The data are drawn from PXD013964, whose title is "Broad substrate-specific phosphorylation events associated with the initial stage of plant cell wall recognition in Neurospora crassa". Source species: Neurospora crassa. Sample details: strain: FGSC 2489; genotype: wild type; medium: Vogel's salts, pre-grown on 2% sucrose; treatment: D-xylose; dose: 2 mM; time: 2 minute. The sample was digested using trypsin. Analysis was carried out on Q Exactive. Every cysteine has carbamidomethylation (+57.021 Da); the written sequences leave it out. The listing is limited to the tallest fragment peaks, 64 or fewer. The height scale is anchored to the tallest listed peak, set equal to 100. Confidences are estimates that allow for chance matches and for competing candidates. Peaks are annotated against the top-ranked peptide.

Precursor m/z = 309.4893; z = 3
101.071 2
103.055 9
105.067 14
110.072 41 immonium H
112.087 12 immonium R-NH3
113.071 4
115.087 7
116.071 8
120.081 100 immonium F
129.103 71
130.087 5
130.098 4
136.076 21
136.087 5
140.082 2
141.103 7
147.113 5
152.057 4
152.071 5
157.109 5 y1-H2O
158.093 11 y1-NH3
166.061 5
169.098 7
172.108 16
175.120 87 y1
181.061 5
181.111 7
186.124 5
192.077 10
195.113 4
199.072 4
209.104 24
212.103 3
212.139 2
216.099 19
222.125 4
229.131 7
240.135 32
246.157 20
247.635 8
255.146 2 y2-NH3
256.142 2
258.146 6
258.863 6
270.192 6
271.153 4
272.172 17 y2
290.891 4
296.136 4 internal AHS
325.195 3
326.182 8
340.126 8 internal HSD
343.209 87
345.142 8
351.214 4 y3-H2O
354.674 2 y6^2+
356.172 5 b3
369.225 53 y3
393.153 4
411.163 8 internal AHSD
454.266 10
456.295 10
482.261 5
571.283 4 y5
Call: FAHSDPPR
Confidence: 0.99
Chemical formula: C41H59N13O12
Calculated mass: 925.4406 Da
Precursor error: +5.9 ppm
Backbone bonds with an ion: 5 of 7
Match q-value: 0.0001
Protein match: WASP-like protein las17p (NCU07438, Q7SF15)
Location: 336-343
Taxon: Neurospora crassa
Observed mass: 925.446 Da
Stretches of unproven order: F1-A2, S4-D5